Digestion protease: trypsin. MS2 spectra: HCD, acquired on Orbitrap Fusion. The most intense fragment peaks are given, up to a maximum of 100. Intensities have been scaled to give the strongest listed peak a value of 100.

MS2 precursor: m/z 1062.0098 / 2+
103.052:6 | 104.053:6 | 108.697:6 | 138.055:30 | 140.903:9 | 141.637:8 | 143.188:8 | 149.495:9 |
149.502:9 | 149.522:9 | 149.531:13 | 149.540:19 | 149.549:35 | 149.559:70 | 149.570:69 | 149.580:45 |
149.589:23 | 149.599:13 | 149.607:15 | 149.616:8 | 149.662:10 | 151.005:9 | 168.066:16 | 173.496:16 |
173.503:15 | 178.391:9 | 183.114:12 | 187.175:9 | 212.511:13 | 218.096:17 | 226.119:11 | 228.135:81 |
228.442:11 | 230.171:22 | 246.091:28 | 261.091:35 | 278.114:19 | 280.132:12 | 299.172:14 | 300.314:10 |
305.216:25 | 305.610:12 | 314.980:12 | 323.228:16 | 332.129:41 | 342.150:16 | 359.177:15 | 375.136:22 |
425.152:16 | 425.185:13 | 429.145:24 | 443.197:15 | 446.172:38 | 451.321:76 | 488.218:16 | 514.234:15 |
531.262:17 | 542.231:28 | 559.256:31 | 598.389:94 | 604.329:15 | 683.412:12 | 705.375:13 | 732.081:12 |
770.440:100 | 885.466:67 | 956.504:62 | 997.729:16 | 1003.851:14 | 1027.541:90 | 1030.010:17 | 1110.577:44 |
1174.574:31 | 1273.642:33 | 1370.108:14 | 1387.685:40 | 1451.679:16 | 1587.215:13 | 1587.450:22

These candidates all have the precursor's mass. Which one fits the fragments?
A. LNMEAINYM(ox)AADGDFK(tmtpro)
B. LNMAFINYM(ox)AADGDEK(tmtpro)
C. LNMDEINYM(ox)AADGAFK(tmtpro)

Candidate A.

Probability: 99%
Assigned peaks:
| m/z | ion |
|---|---|
| 451.32 | y1 +K(tmtpro) |
| 598.39 | y2 +F |
| 770.44 | y4 +GD |
| 885.47 | y5 +D |
| 956.50 | y6 +A |
| 1027.54 | y7 +A |
| 1174.57 | y8 +M(ox) |
| 1451.68 | y10 +NY |
| 228.14 | b2 +LN |
| 359.18 | b3 +M |
| 488.22 | b4 +E |
| 559.26 | b5 +A |
| 1110.58 | y8-64 |
| 1273.64 | y9-64 |
| 1387.69 | y10-64 |
| 342.15 | b3-17 |
| 542.23 | b5-17 |
| 531.26 | a5 |
| 1030.01 | precursor-64^2 |
| 299.17 | int. AIN |
| 332.13 | int. MEA |
| 375.14 | int. NME |
| 425.15 | int. NYM(ox) |
| 446.17 | int. NMEA |
| 104.05 | Imm-M |
| 305.22 | whole tag |